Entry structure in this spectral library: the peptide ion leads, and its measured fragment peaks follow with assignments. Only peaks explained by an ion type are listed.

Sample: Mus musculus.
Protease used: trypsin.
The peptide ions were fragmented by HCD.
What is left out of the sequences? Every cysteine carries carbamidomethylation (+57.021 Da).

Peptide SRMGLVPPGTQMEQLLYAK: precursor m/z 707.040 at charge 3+
101.071 18 imm. Q
102.055 5 imm. E
104.053 79 imm. M
129.103 32 y1-H2O+
130.087 24 y1-NH3+
136.076 32 imm. Y
147.113 42 y1+
200.140 5 y2-H2O+
201.123 6 y2-NH3+
218.150 26 y2+
227.114 6 b2-NH3+
252.135 6 internal-PPG
258.109 5 internal-EQ
260.106 23 internal-QM
343.143 13 internal-TQM-H2O
353.182 9 internal-PPGT
361.154 7 internal-TQM
381.214 21 y3+
389.149 5 internal-QME
481.240 6 internal-PPGTQ
494.298 11 y4+
517.293 18 a5+
545.286 30 b5+
607.380 5 y5+
616.360 81 a6+
644.355 100 b6+
689.856 6 y12++
729.377 5 y13-H2O++
735.440 5 y6+
738.383 11 y13++
864.481 10 y7+
895.478 5 b9+
995.521 7 y8+
Probability correct: 0.99